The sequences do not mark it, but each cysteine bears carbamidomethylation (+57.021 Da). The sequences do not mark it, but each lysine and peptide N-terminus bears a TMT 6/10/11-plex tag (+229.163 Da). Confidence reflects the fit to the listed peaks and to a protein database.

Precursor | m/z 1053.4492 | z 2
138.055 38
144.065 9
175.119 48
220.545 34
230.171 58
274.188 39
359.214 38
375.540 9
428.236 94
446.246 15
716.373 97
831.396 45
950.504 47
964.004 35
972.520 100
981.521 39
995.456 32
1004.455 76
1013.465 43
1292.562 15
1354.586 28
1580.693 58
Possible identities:
  ES(ph)PEGSYTDDANQEVR, 90%
Calculated mass: 2104.8789 Da; Precursor error: +2.3 ppm; Intensity explained: 60%; Residues whose order the peaks leave open: P3-E4, G5-D9, A11-E14
Interpreted peaks:
175.119,y1
230.171,tag ion
274.188,y2
359.214,b1
428.236,b2-H3PO4
716.373,y6
831.396,y7
1004.455,precursor-H3PO4²⁺
1292.562,b10-H3PO4
1354.586,y12
1580.693,y14

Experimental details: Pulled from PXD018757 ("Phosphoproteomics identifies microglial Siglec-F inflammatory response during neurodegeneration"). The sample was taken from Mus musculus. Sample details: method: TMT labelled, phosphopeptide enrichment, LC-MS/MS. The peptides come from proteins digested with trypsin. Fragmented using HCD.